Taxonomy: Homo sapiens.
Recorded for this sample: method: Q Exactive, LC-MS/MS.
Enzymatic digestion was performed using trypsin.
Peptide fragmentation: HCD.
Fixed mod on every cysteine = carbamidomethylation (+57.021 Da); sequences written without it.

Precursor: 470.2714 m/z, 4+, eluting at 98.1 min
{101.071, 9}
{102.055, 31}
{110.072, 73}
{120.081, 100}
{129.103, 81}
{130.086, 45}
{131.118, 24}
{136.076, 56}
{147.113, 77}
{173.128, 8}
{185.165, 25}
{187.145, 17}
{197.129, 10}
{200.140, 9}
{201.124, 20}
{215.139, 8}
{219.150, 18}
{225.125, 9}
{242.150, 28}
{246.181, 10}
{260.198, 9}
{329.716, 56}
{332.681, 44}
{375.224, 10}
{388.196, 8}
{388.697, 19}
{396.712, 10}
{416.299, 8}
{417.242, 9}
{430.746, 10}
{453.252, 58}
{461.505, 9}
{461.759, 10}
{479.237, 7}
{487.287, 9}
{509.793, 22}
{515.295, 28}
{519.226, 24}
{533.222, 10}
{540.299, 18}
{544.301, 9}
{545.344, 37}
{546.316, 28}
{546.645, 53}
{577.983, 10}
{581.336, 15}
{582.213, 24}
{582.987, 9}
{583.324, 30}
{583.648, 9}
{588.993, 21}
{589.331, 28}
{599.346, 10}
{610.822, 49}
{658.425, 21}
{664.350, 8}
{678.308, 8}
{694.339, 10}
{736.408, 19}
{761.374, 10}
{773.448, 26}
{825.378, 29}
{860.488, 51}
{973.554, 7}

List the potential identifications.
LQIRHEQISDLERLK
Estimated probability: 99%
Lower-ranked matches: none

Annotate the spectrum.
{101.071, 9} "Q immonium"
{102.055, 31} "E immonium"
{110.072, 73} "H immonium"
{120.081, 100} "?"
{129.103, 81} "y1-H2O"
{130.086, 45} "y1-NH3"
{131.118, 24} "?"
{136.076, 56} "?"
{147.113, 77} "y1"
{173.128, 8} "int(IS-CO)"
{185.165, 25} "?"
{187.145, 17} "?"
{197.129, 10} "?"
{200.140, 9} "y3-NH3 2+"
{201.124, 20} "int(IS)"
{215.139, 8} "?"
{219.150, 18} "?"
{225.125, 9} "b2-NH3"
{242.150, 28} "b2"
{246.181, 10} "?"
{260.198, 9} "y2"
{329.716, 56} "y5 2+"
{332.681, 44} "?"
{375.224, 10} "?"
{388.196, 8} "?"
{388.697, 19} "?"
{396.712, 10} "?"
{416.299, 8} "y3"
{417.242, 9} "?"
{430.746, 10} "y7 2+"
{453.252, 58} "b7 2+"
{461.505, 9} "?"
{461.759, 10} "?"
{479.237, 7} "?"
{487.287, 9} "y8 2+"
{509.793, 22} "b8 2+"
{515.295, 28} "?"
{519.226, 24} "?"
{533.222, 10} "?"
{540.299, 18} "b13 3+"
{544.301, 9} "b9-H2O 2+"
{545.344, 37} "y4"
{546.316, 28} "y13 3+"
{546.645, 53} "?"
{577.983, 10} "b14 3+"
{581.336, 15} "?"
{582.213, 24} "?"
{582.987, 9} "?"
{583.324, 30} "?"
{583.648, 9} "?"
{588.993, 21} "y14 3+"
{589.331, 28} "y14 3+ isotope"
{599.346, 10} "?"
{610.822, 49} "b10 2+"
{658.425, 21} "y5"
{664.350, 8} "?"
{678.308, 8} "?"
{694.339, 10} "?"
{736.408, 19} "?"
{761.374, 10} "?"
{773.448, 26} "y6"
{825.378, 29} "?"
{860.488, 51} "y7"
{973.554, 7} "y8"

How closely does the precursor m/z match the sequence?
theoretical_mz=470.2693; error=+4.4 ppm.

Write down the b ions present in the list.
b2, b7, b8, b10, b13 and b14.